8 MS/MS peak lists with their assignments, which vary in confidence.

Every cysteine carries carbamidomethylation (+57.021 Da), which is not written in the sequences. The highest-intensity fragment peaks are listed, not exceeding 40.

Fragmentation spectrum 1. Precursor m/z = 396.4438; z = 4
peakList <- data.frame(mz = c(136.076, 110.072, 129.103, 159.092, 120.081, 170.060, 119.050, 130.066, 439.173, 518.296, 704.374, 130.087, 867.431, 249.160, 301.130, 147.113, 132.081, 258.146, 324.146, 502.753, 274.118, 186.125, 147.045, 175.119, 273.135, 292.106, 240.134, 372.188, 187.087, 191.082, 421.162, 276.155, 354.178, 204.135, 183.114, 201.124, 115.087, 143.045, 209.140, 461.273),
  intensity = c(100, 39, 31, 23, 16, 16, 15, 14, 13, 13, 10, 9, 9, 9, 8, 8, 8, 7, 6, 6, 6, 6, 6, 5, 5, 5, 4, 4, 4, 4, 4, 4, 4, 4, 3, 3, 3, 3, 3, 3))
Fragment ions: y1 = 147.113 | y2 = 276.155 | y4 = 461.273 | y5 = 518.296 | y6 = 704.374 | y7 = 867.431 | y8 2+ = 502.753 | y1-H2O = 129.103 | y1-NH3 = 130.087 | y2-H2O = 258.146 | y2-NH3 2+ = 130.066 | a2 = 249.160 | GK internal = 186.125 | HY-CO internal = 273.135 | HY internal = 301.130 | WH internal = 324.146 | GGKE internal = 372.188 | DWH internal = 439.173 | H immonium = 110.072 | Y immonium = 136.076 | W immonium = 159.092
Rank 1: YLDWHYWGGKEK selected as M+1 99%
Measured neutral mass: 1581.746 Da (M+1 peak)

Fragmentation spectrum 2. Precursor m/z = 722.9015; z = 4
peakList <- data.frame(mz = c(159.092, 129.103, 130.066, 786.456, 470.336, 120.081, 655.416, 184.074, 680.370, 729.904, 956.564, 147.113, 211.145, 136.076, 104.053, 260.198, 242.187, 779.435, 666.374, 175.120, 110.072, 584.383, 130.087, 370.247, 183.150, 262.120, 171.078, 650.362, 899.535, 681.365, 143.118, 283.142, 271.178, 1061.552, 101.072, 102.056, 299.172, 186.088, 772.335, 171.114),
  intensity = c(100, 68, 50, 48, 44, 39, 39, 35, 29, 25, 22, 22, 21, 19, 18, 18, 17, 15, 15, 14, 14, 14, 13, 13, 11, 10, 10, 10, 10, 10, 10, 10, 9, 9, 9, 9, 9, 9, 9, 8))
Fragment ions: y1 = 147.113 | y2 = 260.198 | y4 = 470.336 | y5 = 584.383 | y6 = 655.416 | y7 = 786.456 | y8 = 899.535 | y9 = 956.564 | b2 = 242.187 | b3 = 370.247 | b13 2+ = 680.370 | b14 2+ = 729.904 | b15 2+ = 779.435 | y1-H2O = 129.103 | y1-NH3 = 130.087 | GL-CO internal = 143.118 | GL internal = 171.114 | PL-CO internal = 183.150 | AN internal = 186.088 | PL internal = 211.145 | ANP internal = 283.142 | GAGL internal = 299.172 | Q immonium = 101.072 | E immonium = 102.056 | M immonium = 104.053 | Y immonium = 136.076 | W immonium = 159.092
Rank 1: IKQYGDKEVGAGLVVWSTGLMANPLIK selected as M+1 99%
Measured neutral mass: 2887.577 Da (M+1 peak)

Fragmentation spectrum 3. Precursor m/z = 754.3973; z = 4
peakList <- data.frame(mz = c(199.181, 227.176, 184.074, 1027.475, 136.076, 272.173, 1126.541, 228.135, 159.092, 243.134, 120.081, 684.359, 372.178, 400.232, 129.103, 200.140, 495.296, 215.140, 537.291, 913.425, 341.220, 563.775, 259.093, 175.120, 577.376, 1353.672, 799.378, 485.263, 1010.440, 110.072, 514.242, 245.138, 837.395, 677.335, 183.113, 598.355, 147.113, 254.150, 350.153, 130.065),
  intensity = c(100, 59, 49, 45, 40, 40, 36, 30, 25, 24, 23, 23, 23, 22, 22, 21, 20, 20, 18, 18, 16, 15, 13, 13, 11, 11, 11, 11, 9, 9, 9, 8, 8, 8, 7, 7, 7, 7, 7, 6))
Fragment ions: y1 = 175.120 | y2 = 272.173 | y3 = 400.232 | y4 = 537.291 | y5 = 684.359 | y7 = 913.425 | y8 = 1027.475 | y8 2+ = 514.242 | y9 = 1126.541 | y9 2+ = 563.775 | y11 = 1353.672 | y11 2+ = 677.335 | b2 = 227.176 | y8-NH3 = 1010.440 | a2 = 199.181 | IN-CO internal = 200.140 | IE-CO internal = 215.140 | IN internal = 228.135 | IE internal = 243.134 | EE internal = 259.093 | LIN internal = 341.220 | WY internal = 350.153 | IEE internal = 372.178 | LIEE internal = 485.263 | H immonium = 110.072 | F immonium = 120.081 | Y immonium = 136.076 | W immonium = 159.092
Rank 1: LLIEEIMDKWYLINIVNNDFHQPR selected as M+1 99%
Measured neutral mass: 3013.560 Da (M+1 peak)

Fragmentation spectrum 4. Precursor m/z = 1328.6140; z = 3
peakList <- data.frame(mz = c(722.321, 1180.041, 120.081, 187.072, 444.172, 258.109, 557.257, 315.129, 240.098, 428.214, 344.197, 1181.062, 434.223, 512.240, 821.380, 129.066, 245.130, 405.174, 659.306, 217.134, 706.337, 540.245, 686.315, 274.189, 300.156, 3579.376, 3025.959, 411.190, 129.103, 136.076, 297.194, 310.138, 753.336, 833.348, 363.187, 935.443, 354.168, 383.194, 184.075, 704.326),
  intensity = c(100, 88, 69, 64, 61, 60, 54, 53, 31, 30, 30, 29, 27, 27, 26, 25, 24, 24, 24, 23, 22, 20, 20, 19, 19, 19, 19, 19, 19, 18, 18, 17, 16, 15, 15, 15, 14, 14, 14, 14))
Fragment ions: y3 = 363.187 | y4 = 434.223 | y7 = 722.321 | y8 = 821.380 | y8 2+ = 411.190 | b3 = 300.156 | b4 = 428.214 | b5 = 557.257 | b6 = 704.326 | b21 2+ = 1180.041 | y1-H2O = 129.103 | b6-H2O = 686.315 | GE internal = 187.072 | FP-CO internal = 217.134 | EQ-H2O internal = 240.098 | FP internal = 245.130 | EQ internal = 258.109 | PPD internal = 310.138 | GEQ internal = 315.129 | PFV internal = 344.197 | QEF internal = 405.174 | GEQE internal = 444.172 | PPDMV internal = 540.245 | F immonium = 120.081 | Y immonium = 136.076
Rank 1: LGEQEFPFVMN[+0.9840]NFAPPDMVGHTGVYEAAIVGCAATDK 30%; alternatively LGEQEFPFVMNN[+0.9840]FAPPDMVGHTGVYEAAIVGCAATDK 30%; alternatively LGEQEFPFVMNNFAPPDMVGHTGVYEAAIVGCAATDK selected as M+1 30%
Measured neutral mass: 3982.820 Da

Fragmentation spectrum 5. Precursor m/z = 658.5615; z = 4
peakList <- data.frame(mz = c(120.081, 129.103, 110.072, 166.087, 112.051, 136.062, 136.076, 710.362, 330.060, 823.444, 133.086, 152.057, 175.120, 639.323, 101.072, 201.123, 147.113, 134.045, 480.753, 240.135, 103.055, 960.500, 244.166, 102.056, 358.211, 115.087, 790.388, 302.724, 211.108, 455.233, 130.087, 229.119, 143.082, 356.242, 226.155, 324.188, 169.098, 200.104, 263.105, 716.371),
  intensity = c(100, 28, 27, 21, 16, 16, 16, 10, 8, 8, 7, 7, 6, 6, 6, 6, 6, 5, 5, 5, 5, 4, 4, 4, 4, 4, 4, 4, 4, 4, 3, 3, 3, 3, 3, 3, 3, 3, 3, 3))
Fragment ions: y1 = 147.113 | y2 = 244.166 | y4 = 358.211 | y7 = 639.323 | y8 = 710.362 | y9 = 823.444 | y10 = 960.500 | y10 2+ = 480.753 | y15 2+ = 716.371 | b3 = 356.242 | y1-H2O = 129.103 | y1-NH3 = 130.087 | y2-H2O = 226.155 | b7-H3PO4 = 790.388 | DI-CO internal = 201.123 | DI internal = 229.119 | DF internal = 263.105 | H immonium = 110.072 | F immonium = 120.081 | Y immonium = 136.076
Rank 1: RAKS[+79.9663]YSDFYDIATAHLAGSHGGPK selected as M+2 40%; alternatively RAKSYS[+79.9663]DFYDIATAHLAGSHGGPK selected as M+2 25%; alternatively RAKSYSDFY[+79.9663]DIATAHLAGSHGGPK selected as M+2 20%
Measured neutral mass: 2630.217 Da (M+2 peak)

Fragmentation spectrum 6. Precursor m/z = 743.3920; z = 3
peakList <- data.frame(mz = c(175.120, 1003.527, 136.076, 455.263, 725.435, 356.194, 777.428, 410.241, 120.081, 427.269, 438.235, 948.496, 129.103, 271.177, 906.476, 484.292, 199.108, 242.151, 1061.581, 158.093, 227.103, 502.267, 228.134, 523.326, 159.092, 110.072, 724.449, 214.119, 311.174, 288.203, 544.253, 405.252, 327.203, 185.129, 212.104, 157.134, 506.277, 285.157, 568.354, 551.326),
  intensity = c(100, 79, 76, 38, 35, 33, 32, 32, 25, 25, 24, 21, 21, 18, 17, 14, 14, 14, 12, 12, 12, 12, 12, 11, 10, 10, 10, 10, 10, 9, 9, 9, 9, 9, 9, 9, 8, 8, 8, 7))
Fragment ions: y1 = 175.120 | y4 = 506.277 | y7 = 777.428 | y8 = 906.476 | y9 = 1003.527 | y9 2+ = 502.267 | b3 = 405.252 | b8 = 948.496 | b9 = 1061.581 | y1-NH3 = 158.093 | b4-H2O = 484.292 | PE-CO internal = 199.108 | PN internal = 212.104 | PE internal = 227.103 | QL internal = 242.151 | PNFGQ internal = 544.253 | F immonium = 120.081 | Y immonium = 136.076
Rank 1: KLYPNFGQLYPEGTLMLSR selected as M+1 90%
Measured neutral mass: 2227.154 Da (M+1 peak)

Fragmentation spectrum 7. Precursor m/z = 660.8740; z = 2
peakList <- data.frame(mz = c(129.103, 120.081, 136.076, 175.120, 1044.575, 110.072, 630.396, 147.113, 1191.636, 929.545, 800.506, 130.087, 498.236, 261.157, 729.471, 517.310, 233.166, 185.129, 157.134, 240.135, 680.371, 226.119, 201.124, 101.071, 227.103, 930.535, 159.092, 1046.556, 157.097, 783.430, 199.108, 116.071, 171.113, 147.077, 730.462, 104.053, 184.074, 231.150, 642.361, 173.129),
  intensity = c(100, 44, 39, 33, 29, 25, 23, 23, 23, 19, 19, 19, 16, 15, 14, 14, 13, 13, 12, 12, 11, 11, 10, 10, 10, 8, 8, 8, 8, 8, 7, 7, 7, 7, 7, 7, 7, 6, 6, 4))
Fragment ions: y1 = 175.120 | y5 = 517.310 | y6 = 630.396 | y7 = 729.471 | y8 = 800.506 | y9 = 929.545 | y10 = 1044.575 | y11 = 1191.636 | F immonium = 120.081
Rank 1: KFDEAVITALGR selected as M+1 99%
Measured neutral mass: 1319.733 Da (M+1 peak)

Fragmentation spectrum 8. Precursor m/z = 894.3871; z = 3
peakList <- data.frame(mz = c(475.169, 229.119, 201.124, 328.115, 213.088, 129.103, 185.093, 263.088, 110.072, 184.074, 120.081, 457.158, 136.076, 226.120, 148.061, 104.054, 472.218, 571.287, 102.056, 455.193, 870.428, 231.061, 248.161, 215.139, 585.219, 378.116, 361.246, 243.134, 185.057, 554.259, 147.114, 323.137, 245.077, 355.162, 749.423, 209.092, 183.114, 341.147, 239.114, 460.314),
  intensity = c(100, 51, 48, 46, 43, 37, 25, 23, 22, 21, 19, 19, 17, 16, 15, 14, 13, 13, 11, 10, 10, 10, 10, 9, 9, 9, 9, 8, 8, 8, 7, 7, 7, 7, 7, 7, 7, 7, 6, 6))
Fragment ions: y1 = 148.061 | y2 = 263.088 | y3 = 378.116 | y4 = 475.169 | b4 = 472.218 | b5 = 571.287 | b8 = 870.428 | y2-H2O = 245.077 | y4-H2O = 457.158 | y5-H2O = 585.219 | b3-NH3 = 341.147 | b4-NH3 = 455.193 | b5-NH3 = 554.259 | PD-CO internal = 185.093 | LN[+0.9840]-CO internal = 201.124 | PD internal = 213.088 | QP internal = 226.120 | LN[+0.9840] internal = 229.119 | DD internal = 231.061 | TH internal = 239.114 | PDD internal = 328.115 | E immonium = 102.056 | M immonium = 104.054 | H immonium = 110.072 | F immonium = 120.081
Rank 1: NDKNVLADMMLN[+0.9840]ETHGFFQPDDE 65%; alternatively NDKNVLADMMLNETHGFFQPDDE selected as M+1 20%
Measured neutral mass: 2680.139 Da

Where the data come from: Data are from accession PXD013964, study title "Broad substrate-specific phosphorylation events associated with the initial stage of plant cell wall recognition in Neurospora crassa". Derived from Neurospora crassa. The proteins had been digested by trypsin. Instrument used: Q Exactive.